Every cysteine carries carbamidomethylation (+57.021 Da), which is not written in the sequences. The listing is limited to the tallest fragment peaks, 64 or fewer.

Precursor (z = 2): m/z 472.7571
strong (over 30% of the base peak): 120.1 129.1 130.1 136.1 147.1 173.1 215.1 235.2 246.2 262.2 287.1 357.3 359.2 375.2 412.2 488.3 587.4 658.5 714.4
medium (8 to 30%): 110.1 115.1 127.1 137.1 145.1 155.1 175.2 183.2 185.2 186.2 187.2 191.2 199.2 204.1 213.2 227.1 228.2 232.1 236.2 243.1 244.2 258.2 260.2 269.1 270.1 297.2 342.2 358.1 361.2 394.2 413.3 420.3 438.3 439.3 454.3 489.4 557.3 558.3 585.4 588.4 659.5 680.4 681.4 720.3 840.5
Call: DGNAVIEVK (near certain)
Molecular formula: C40H69N11O15; Calculated monoisotopic mass: 943.4975 Da; Precursor error: +2.3 ppm; Matched intensity: 36%; Cleavages seen: 7 of 8; Protein: Glutamyl-tRNA(Gln) amidotransferase subunit E (gatE, A9A138); Position in protein: 233-241; Protein's organism: Nitrosopumilus maritimus; Neutral mass: 943.500 Da; Stretches of unproven order: D1-G2
Fragment annotation: y1-H2O = 129.1; a2 = 145.1; y1 = 147.1; b2-H2O = 155.1; b2 = 173.1; y2 = 246.2; b3-H2O = 269.1; b3-NH3 = 270.1; b3 = 287.1; y3 = 375.2; y4 = 488.3; y4 iso1 = 489.4; y5 = 587.4; y5 iso1 = 588.4; y6 = 658.5; y6 iso1 = 659.5; b7-H2O = 681.4

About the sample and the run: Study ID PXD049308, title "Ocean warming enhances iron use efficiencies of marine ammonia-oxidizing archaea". The sample under study is from Nitrosopumilus maritimus SCM1. Experimental condition: strain: SCM1; material: whole cells; medium: trace metal clean medium with 1 mM ammonia. Peptides were produced with trypsin as the protease. Source instrument: Orbitrap Fusion. MS2 resolution: low (0.5 m/z tolerance).